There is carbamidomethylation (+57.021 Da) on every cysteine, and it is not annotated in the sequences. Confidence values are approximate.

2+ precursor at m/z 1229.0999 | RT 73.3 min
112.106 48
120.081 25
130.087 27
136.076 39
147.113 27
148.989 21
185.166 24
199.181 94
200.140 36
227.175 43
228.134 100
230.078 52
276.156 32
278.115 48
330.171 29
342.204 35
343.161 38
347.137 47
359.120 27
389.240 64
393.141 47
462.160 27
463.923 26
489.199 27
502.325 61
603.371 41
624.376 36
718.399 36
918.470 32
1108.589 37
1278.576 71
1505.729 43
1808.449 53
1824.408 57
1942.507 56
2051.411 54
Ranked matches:
  ILDNYSFVQVMNDEADTIIEK 0.99
Modifications: none
Elemental formula: C108H169N25O38S
Mass error: +2.9 ppm
Bonds covered: 11 of 20
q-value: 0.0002
Neutral mass: 2456.185 Da
Fragment annotation:
112.106 48 none
120.081 25 imm. F
130.087 27 y1-17
136.076 39 imm. Y
147.113 27 y1
148.989 21 none
185.166 24 none
199.181 94 a2
200.140 36 int VQ-28
227.175 43 b2
228.134 100 int VQ
230.078 52 int DN
276.156 32 y2
278.115 48 int NY
330.171 29 none
342.204 35 b3
343.161 38 int LDN
347.137 47 none
359.120 27 int NDE
389.240 64 y3
393.141 47 int DNY
462.160 27 none
463.923 26 none
489.199 27 none
502.325 61 y4
603.371 41 y5
624.376 36 none
718.399 36 y6
918.470 32 y8
1108.589 37 none
1278.576 71 y11
1505.729 43 y13
1808.449 53 none
1824.408 57 none
1942.507 56 none
2051.411 54 none

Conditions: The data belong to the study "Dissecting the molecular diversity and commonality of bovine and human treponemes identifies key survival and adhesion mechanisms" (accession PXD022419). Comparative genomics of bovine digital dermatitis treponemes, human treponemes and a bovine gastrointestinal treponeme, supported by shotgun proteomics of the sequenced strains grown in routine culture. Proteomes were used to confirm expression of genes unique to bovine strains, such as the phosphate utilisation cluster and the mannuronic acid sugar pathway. Recorded for this sample: organism: Treponema pedis; material: cell pellet. Peptides were generated by digestion with trypsin. Recorded on Q Exactive.